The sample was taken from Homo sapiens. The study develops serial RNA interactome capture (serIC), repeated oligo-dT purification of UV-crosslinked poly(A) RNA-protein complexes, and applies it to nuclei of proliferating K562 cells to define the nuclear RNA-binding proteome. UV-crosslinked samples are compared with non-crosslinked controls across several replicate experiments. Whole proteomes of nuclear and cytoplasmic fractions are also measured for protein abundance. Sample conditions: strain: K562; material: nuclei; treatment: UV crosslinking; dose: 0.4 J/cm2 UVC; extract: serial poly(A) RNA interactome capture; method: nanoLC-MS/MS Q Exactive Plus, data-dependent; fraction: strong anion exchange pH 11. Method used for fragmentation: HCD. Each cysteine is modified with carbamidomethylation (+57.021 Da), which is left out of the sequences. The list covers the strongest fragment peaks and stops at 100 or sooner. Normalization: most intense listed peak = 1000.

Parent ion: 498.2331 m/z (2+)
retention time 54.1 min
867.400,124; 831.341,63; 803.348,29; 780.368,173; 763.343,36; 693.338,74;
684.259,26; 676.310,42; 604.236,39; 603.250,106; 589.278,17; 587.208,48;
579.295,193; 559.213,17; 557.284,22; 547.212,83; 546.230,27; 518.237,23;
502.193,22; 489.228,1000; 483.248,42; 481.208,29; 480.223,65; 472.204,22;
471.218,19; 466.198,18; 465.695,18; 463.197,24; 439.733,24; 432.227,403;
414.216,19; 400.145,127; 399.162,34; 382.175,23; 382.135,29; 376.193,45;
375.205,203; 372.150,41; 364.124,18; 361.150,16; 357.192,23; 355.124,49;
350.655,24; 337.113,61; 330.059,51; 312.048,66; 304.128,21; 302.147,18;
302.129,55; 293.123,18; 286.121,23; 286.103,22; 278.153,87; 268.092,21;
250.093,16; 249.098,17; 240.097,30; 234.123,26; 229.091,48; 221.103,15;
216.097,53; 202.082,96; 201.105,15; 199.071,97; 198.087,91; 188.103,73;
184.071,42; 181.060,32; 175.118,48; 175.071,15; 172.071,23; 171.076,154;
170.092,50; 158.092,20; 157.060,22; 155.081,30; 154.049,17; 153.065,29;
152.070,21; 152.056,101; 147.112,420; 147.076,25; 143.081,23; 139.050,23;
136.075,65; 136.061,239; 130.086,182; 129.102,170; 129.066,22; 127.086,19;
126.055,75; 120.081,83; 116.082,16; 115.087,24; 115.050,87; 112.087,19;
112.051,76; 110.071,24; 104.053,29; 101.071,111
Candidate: QSSNFGPMK
Match confidence: 0.99
Modifications: none
Calculated monoisotopic mass: 994.4542 Da
Mass error: -2.6 ppm
Bond coverage: 8 of 8
Residues whose order the peaks leave open: none
Fragment matches: 147.112 is y1+ | 278.153 is y2+ | 375.205 is y3+ | 432.227 is y4+ | 579.295 is y5+ | 693.338 is y6+ | 780.368 is y7+ | 867.400 is y8+ | 216.097 is b2+ | 129.102 is y1-H2O+ | 130.086 is y1-NH3+ | 357.192 is y3-H2O+ | 414.216 is y4-H2O+ | 676.310 is y6-NH3+ | 763.343 is y7-NH3+ | 382.175 is y7-NH3++ | 198.087 is b2-H2O+ | 199.071 is b2-NH3+ | 286.103 is b3-NH3+ | 399.162 is b4-H2O+ | 400.145 is b4-NH3+ | 546.230 is b5-H2O+ | 547.212 is b5-NH3+ | 603.250 is b6-H2O+ | 604.236 is b6-NH3+ | 831.341 is b8-H2O+ | 101.071 is a1+ | 188.103 is a2+ | 489.228 is prec-H2O++ | 127.086 is int(GP-CO) | 147.076 is int(SS-CO) | 155.081 is int(GP) | 157.060 is int(SS-H2O) | 175.071 is int(SS) | 184.071 is int(SN-H2O) | 202.082 is int(SN) | 286.121 is int(GPM) | 302.147 is int(FGP) | 104.053 is immonium M | 120.081 is immonium F